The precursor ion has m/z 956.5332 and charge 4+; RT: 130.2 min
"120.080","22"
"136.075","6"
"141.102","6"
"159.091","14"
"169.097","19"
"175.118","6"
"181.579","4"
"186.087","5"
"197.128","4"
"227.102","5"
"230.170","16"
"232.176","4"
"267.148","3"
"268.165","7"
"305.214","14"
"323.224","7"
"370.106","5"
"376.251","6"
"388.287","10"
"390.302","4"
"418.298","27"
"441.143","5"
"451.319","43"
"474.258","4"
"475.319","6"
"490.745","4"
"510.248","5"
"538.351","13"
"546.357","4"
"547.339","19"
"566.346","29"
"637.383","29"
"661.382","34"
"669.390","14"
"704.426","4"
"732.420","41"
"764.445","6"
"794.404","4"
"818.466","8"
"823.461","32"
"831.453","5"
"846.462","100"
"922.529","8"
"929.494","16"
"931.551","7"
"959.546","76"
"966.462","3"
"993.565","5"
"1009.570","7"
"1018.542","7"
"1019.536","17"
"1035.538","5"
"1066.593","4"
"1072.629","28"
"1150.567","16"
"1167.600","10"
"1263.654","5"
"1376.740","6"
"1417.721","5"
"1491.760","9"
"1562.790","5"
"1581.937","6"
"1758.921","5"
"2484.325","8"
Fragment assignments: 120.080 imm F | 141.102 internal-PA-CO | 159.091 imm W | 169.097 internal-PA | 186.087 internal-NA | 197.128 internal-VP | 268.165 internal-PAV | 305.214 intact tag | 390.302 a1+ | 418.298 b1+ | 451.319 y1+ | 547.339 b2+ | 566.346 y2+ | 637.383 y3+ | 661.382 b3+ | 704.426 a4+ | 732.420 b4+ | 818.466 a5+ | 823.461 y4+ | 846.462 b5+ | 922.529 y5+ | 931.551 a6+ | 959.546 b6+ | 993.565 y6+ | 1035.538 internal-PDDK[TMTpro]FQ | 1072.629 b7+ | 2484.325 y16+
Best candidate: [TMTpro]-IENANLIPAVPDDK[TMTpro]FQDLLDAVWADK[TMTpro]
Confidence: near certain
Runners-up: none close
Modifications: a TMTpro tag on the N-terminus, a TMTpro tag on K14 and a TMTpro tag on K26; Formula: C156[13C]21H279N35[15N]6O51; Calculated mass: 3822.1025 Da; Protein match: Thrombospondin-1 (Thbs1, P35441); Protein's organism: Mus musculus; Precursor neutral mass: 3822.104 Da; Residues whose order the peaks leave open: P8-V10, P11-D20

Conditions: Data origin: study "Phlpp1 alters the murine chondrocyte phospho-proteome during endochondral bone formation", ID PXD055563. Material from Mus musculus was analysed. Sample conditions: material: chondrocytes; extract: total protein (unenriched); fraction: 12. The peptides result from digestion with trypsin. Instrument used: Orbitrap Fusion Lumos.